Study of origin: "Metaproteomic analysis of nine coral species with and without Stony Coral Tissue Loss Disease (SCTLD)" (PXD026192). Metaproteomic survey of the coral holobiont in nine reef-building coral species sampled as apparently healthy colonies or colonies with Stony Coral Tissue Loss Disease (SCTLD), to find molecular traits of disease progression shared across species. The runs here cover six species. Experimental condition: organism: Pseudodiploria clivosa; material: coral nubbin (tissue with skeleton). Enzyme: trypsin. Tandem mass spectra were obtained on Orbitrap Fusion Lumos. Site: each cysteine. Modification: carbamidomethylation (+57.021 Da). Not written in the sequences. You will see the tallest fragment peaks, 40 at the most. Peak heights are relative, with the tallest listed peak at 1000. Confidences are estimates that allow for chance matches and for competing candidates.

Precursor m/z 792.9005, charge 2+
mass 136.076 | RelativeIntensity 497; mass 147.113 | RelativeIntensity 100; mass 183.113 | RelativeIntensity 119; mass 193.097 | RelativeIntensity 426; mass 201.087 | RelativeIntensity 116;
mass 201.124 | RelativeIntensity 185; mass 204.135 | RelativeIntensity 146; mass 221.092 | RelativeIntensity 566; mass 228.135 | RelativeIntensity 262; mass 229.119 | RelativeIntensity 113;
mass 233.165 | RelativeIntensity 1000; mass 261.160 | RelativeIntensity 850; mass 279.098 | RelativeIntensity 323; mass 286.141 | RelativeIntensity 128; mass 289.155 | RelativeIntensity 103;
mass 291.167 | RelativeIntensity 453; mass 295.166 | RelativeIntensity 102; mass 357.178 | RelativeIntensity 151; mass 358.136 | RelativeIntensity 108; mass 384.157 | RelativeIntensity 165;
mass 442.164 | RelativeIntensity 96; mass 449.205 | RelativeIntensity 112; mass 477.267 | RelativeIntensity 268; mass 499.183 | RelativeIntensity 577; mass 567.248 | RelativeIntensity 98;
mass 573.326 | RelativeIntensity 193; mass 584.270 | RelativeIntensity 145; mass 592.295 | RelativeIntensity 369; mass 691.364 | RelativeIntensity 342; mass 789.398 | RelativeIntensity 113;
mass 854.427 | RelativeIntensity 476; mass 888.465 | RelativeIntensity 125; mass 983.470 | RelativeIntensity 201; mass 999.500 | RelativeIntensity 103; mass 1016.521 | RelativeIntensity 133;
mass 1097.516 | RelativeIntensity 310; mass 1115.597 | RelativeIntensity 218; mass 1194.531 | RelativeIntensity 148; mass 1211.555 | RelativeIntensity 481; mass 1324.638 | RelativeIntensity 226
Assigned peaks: 147.113 -> y1 | 204.135 -> y2 | 291.167 -> y3 | 477.267 -> y5 | 592.295 -> y6 | 691.364 -> y7 | 854.427 -> y8 | 983.470 -> y9 | 1097.516 -> y10 | 1211.555 -> y11 | 1324.638 -> y12 | 261.160 -> b2 | 1194.531 -> y11-NH3 | 233.165 -> a2 | 228.135 -> int(IN) | 358.136 -> int(NNE) | 136.076 -> imm Y
Suggested sequence: LFINNEYVDSVSGK, 99%
Formula: C71H109N17O24 | Calculated mass: 1583.7831 Da | Matched intensity: 59% | Residues whose order the peaks leave open: L1-F2, S10-V11